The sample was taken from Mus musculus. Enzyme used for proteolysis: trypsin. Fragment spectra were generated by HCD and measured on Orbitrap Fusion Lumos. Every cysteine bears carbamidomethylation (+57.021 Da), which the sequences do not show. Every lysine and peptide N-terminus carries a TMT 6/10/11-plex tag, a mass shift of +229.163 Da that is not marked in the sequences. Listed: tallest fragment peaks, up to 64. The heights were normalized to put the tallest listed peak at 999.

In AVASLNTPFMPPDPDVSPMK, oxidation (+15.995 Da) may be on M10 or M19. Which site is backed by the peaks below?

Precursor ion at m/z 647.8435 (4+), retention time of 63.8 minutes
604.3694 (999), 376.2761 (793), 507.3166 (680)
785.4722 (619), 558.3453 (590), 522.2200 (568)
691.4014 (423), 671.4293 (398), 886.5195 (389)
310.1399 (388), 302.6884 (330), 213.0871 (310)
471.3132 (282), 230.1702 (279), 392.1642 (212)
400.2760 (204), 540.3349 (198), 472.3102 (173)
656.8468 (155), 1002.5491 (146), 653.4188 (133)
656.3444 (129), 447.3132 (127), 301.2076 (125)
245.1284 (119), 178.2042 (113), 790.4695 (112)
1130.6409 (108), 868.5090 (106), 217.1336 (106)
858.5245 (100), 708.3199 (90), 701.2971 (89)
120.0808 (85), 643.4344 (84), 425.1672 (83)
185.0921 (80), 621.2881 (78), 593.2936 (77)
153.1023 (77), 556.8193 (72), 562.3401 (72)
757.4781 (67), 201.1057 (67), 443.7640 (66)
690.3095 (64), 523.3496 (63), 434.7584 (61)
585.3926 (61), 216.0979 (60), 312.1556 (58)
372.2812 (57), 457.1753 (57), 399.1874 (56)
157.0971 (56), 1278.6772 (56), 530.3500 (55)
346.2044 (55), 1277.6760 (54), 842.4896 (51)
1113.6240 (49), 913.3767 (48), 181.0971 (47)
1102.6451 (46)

Judged by y2 at 507.3166, y3 at 604.3694 and y4 at 691.4014, the fit is to M10 and not to M19. Position of the modification: M10. Written out: AVASLNTPFM(+15.99)PPDPDVSPMK.

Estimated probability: 99%
Assignments: 376.2761 is y1, 507.3166 is y2, 604.3694 is y3, 302.6884 is y3 2+, 691.4014 is y4, 346.2044 is y4 2+, 790.4695 is y5, 1002.5491 is y7, 656.3444 is y10 2+, 301.2076 is b1, 400.2760 is b2, 471.3132 is b3, 558.3453 is b4, 671.4293 is b5, 785.4722 is b6, 886.5195 is b7, 1130.6409 is b9, 1277.6760 is b10, 540.3349 is b4-H2O, 653.4188 is b5-H2O, 868.5090 is b7-H2O, 1113.6240 is b9-NH3, 372.2812 is a2, 530.3500 is a4, 643.4344 is a5, 757.4781 is a6, 858.5245 is a7, 1102.6451 is a9, 157.0971 is internal SP-CO, 185.0921 is internal SP, 213.0871 is internal PD, 216.0979 is internal NT, 217.1336 is internal PF-CO, 245.1284 is internal PF, 310.1399 is internal PPD, 312.1556 is internal PDV, 392.1642 is internal PFM(+15.99), 399.1874 is internal PDVS, 425.1672 is internal PDPD, 457.1753 is internal M(+15.99)PPD, 522.2200 is internal PPDPD, 621.2881 is internal PPDPDV, 701.2971 is internal PFM(+15.99)PPD, 120.0808 is F immonium, 230.1702 is cleaved tag, 656.8468 is y10 2+ iso1, 1278.6772 is b10 iso1